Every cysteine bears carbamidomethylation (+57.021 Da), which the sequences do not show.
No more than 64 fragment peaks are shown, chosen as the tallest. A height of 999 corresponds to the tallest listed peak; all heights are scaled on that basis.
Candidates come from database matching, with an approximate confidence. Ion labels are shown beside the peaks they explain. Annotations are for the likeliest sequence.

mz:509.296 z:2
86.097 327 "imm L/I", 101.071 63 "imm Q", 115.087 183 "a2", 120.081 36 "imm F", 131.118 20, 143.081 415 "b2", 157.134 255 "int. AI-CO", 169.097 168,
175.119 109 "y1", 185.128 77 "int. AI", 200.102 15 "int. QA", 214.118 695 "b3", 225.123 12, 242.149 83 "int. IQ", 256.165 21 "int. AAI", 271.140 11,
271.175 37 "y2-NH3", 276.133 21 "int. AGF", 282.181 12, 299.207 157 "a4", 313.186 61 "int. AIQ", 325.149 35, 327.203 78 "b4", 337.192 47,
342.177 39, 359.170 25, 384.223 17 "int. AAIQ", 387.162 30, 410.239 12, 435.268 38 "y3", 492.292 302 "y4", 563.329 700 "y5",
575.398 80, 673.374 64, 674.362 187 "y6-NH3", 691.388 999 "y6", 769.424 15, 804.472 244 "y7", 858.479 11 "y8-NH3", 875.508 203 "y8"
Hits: {"AAAIQAGFLR": "99%"}
Elemental formula: C46H76N14O12 | Calculated mass: 1016.5767 Da | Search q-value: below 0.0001 | Protein match: Uncharacterized protein (SMACR_01267, A0A8S9A063) | Residues: 346-355 | Protein's organism: Sordaria macrospora | Neutral mass: 1016.577 Da | Residues the ladder does not order: F8-L9

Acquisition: In terms of species, the sample is from Sordaria macrospora. Sample conditions: strain: R19027 (wild type); genotype: wild type; genome: PRJNA391581; material: mycelium; time: 7 days; medium: BMM liquid medium; method: trypsin digestion, pH 8. Enzyme: trypsin.